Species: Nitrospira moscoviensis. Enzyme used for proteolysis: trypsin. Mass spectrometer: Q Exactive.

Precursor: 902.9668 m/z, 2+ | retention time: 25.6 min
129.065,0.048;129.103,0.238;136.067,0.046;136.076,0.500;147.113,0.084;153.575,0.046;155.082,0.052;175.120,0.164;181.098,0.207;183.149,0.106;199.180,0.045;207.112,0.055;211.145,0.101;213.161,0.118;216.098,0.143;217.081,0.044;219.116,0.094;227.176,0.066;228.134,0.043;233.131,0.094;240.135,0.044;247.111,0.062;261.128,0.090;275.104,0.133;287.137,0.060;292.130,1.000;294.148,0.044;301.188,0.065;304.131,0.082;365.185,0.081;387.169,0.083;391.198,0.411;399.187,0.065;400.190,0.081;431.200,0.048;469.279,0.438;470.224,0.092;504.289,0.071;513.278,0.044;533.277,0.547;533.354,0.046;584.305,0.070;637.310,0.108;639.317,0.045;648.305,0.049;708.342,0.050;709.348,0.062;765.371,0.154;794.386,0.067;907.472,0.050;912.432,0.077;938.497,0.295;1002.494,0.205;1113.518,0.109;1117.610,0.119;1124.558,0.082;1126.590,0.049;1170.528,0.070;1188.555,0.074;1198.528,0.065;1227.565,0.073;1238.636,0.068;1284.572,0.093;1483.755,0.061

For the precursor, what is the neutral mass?
1803.919 Da, from (m/z − 1.00728) × 2.

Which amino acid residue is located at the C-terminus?
Residue: lysine (K).

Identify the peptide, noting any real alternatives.
YQVLLGEPGVTDPAAM(ox)K
Estimated confidence: 0.99

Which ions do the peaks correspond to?
y1 (147.113), y2 (294.148), y3 (365.185), y5 (533.277), y6 (648.305), y10 (1002.494), y12 (1188.555), b2 (292.130), b3 (391.198), y1-H2O (129.103), y3-CH4SO (301.188), y5-CH4SO (469.279), y6-CH4SO (584.305), y10-CH4SO (938.497), y11-H2O (1113.518), y12-CH4SO (1124.558), b2-NH3 (275.104), internal-PG (155.082), internal-LL-CO (199.180), internal-VL (213.161), internal-TD (217.081), internal-LL (227.176), internal-QV (228.134), internal-PAA (240.135), internal-PAAM(ox) (387.169), internal-PGVTD (470.224), Imm-Y (136.076)

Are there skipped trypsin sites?
Zero.

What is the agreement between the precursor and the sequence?
Theoretical m/z = 902.9611, thus error = +6.3 ppm.

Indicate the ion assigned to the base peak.
At m/z 292.130: b2, corresponding to the first 2 residues (YQ), charge 1+.

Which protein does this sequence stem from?
DUF6754 domain-containing protein (NITMOv2_3300, A0A0K2GFG0), residues 62 to 78.